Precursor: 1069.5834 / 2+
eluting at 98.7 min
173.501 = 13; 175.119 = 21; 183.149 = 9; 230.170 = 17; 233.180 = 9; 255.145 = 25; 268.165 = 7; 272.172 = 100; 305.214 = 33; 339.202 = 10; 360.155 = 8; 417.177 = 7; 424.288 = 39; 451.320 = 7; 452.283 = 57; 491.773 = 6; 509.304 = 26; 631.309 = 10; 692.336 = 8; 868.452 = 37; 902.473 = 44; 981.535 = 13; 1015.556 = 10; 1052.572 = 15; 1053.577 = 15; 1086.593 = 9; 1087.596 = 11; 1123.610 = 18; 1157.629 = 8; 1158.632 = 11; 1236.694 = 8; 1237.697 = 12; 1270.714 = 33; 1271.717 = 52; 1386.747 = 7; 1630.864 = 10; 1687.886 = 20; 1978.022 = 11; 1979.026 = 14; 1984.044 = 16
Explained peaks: 272.172 = y2, 452.283 = b1, 1271.717 = y12 13C, 902.473 = y8, 424.288 = a1, 868.452 = b5, 1270.714 = y12, 305.214 = cleaved tag, 509.304 = b2, 255.145 = y2-NH3, 175.119 = y1, 1123.610 = b8, 1052.572 = b7, 1053.577 = b7 13C, 981.535 = b6, 1237.697 = b9 13C, 1158.632 = y11 13C, 1087.596 = y10 13C, 339.202 = internal PIGA, 631.309 = internal PIGAYE, 1015.556 = y9, 1086.593 = y10, 1157.629 = y11, 1236.694 = b9, 692.336 = y6, 360.155 = internal PFD, 268.165 = internal PIG, 417.177 = internal GPFD
Hits:
  (+304.21)-FGPFDLAAIPIGAYEPR (99%)
Mods: a TMTpro tag on the N-terminus | Formula: C96[13C]7H153N21[15N]2O26 | Precursor mass error: -0.5 ppm | Intensity explained: 82% | Bonds covered: 10 of 16 | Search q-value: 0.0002 | Protein match: N-acyl-phosphatidylethanolamine-hydrolyzing phospholipase D (Napepld, Q769K2) | Order taken from the database: P3-D5, P10-I11, G12-E15

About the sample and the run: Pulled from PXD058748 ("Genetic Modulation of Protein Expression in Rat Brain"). Sample from Rattus norvegicus. Sample conditions: material: whole brain. The digesting enzyme was trypsin. Precursors were fragmented using HCD; instrument: Orbitrap Fusion.